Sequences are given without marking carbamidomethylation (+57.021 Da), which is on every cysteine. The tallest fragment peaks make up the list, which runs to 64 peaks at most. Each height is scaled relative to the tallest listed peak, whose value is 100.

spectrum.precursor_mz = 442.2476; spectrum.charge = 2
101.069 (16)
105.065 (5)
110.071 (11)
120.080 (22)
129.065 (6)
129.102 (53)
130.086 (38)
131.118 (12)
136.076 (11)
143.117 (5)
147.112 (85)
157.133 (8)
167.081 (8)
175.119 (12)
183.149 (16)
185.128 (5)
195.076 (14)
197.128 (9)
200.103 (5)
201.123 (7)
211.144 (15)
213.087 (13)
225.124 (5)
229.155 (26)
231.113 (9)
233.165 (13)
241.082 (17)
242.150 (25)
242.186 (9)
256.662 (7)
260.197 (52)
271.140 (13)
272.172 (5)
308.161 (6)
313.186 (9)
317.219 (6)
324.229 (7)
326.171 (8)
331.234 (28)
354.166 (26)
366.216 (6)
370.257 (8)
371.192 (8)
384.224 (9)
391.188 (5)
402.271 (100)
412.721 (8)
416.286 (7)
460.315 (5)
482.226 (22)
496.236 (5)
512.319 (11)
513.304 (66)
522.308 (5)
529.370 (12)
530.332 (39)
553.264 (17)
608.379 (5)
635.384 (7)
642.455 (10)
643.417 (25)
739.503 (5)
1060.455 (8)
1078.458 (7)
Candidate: [-17.0265]-QELQAALK
P(correct): 0.99
Other contenders: none close
Chemical formula: C39H66N10O13
Precursor mass error: -0.5 ppm
Matched intensity: 65%
Bond coverage: 6 of 7
Protein: Oligomycin sensitivity conferral protein (g.11618, A0A1B6EK86)
Precursor neutral mass: 882.481 Da
Residues whose order the peaks leave open: Q1-E2
Assignments:
| m/z | ion |
|---|---|
| 129.102 | y1-H2O |
| 130.086 | y1-NH3 |
| 147.112 | y1 |
| 157.133 | AL-CO internal |
| 185.128 | AL internal |
| 200.103 | QA internal |
| 213.087 | a2 |
| 241.082 | b2 |
| 242.150 | LQ internal |
| 242.186 | y2-H2O |
| 260.197 | y2 |
| 271.140 | QAA internal |
| 313.186 | LQA internal |
| 326.171 | a3 |
| 331.234 | y3 |
| 354.166 | b3 |
| 371.192 | ELQ internal |
| 384.224 | LQAA internal |
| 402.271 | y4 |
| 482.226 | b4 |
| 513.304 | y5-NH3 |
| 530.332 | y5 |
| 553.264 | b5 |
| 643.417 | y6 |

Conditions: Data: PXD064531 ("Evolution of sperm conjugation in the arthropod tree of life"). Sample details: organism: Cuerna striata; material: spermatostyles (pooled from several males); extract: SDS-PAGE gel slice, in-gel tryptic digest; fraction: gel slice 2. Proteolysis: trypsin. Spectra were acquired on Orbitrap Fusion Lumos.